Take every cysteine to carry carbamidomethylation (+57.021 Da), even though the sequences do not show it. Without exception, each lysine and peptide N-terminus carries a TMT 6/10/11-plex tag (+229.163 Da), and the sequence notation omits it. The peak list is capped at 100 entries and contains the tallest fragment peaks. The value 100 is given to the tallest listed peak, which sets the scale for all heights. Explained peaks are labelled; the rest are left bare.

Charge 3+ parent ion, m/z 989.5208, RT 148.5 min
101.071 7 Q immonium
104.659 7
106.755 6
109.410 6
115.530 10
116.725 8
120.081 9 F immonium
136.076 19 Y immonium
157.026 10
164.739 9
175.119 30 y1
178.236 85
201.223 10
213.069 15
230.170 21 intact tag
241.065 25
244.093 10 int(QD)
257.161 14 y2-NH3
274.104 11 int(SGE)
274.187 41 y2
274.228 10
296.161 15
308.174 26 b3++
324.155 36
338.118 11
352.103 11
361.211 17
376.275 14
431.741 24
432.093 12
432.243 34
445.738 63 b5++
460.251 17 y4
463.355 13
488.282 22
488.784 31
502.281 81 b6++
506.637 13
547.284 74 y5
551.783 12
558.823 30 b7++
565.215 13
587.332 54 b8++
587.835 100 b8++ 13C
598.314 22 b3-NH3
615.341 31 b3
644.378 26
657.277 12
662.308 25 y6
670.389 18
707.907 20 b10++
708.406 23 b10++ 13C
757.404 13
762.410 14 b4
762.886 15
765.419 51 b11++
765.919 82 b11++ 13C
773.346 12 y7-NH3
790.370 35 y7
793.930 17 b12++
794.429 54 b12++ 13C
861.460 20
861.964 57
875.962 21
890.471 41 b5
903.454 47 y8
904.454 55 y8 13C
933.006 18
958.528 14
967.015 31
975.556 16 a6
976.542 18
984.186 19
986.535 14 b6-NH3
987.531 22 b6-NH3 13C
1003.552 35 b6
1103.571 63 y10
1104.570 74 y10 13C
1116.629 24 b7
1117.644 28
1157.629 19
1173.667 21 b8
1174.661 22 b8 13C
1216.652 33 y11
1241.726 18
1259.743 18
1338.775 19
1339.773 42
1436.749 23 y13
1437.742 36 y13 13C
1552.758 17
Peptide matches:
1) RNDFQLIGIQDGYLSLLQDSGEVR selected as M+1 (unlikely, 25%)
2) RNDFQLIGIQ[Deamidated]DGYLSLLQDSGEVR (unlikely, 5%)
Either deamidation, or the instrument picked a heavier isotope.

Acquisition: The sample under study is from Felis catus. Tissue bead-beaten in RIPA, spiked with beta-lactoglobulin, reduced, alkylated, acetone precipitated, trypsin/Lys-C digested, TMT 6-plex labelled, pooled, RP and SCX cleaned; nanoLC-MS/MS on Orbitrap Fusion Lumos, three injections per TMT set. The protease here was trypsin. MS used: Orbitrap Fusion Lumos.